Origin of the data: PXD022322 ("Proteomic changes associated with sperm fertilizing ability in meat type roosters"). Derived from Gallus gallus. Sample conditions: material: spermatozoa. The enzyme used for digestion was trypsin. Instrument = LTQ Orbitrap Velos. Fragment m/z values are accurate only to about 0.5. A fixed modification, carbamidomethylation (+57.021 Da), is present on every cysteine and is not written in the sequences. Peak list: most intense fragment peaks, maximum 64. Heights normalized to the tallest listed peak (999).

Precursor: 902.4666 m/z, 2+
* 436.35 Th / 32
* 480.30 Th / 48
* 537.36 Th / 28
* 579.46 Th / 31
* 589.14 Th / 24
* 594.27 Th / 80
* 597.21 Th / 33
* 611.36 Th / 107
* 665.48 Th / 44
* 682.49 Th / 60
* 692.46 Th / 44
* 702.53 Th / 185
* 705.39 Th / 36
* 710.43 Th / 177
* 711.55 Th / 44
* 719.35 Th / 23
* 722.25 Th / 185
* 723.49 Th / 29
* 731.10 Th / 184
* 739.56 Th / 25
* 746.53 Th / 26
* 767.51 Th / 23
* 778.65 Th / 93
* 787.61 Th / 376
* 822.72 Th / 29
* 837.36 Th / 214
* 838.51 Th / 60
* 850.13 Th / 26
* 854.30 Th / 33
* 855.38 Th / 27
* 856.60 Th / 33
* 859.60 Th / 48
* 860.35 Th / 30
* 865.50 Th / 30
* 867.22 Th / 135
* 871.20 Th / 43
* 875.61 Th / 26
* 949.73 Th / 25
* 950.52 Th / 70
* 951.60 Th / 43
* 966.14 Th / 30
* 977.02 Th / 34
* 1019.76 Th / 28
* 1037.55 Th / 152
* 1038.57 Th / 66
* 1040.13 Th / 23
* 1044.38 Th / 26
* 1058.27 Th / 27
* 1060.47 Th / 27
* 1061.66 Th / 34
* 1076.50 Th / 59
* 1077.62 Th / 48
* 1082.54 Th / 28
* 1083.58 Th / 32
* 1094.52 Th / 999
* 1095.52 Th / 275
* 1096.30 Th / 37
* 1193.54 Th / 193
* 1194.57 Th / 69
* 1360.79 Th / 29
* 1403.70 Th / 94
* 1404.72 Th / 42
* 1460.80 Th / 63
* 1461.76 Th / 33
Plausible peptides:
#1 MVLGPLVGSIDQGTSSSR (99%)
Mods: none; Formula: C75H130N22O27S; Error: -0.6 ppm; Bonds covered: 11 of 17; From protein: glycerol kinase (GK2, A0A8V0X4V1); Precursor neutral mass: 1802.919 Da; Residues the ladder does not order: M1-V2, P5-L6, S9-I10, S15-R18
Peak labels: 436.35 = y4 | 537.36 = y5 | 594.27 = y6 | 722.25 = y7 | 837.36 = y8 | 1037.55 = y10 | 1094.52 = y11 | 1193.54 = y12 | 1403.70 = y14 | 702.53 = y14 2+ | 1460.80 = y15 | 731.10 = y15 2+ | 787.61 = y16 2+ | 611.36 = b6 | 710.43 = b7 | 767.51 = b8 | 1082.54 = b11 | 705.39 = y7-NH3 | 1076.50 = y11-H2O | 778.65 = y16-H2O 2+ | 480.30 = b5-H2O | 692.46 = b7-H2O | 682.49 = a7 | 739.56 = a8 | 711.55 = b7 M+1 | 838.51 = y8 M+1 | 1038.57 = y10 M+1 | 1077.62 = y11-H2O M+1 | 1095.52 = y11 M+1 | 1194.57 = y12 M+1 | 1404.72 = y14 M+1 | 1461.76 = y15 M+1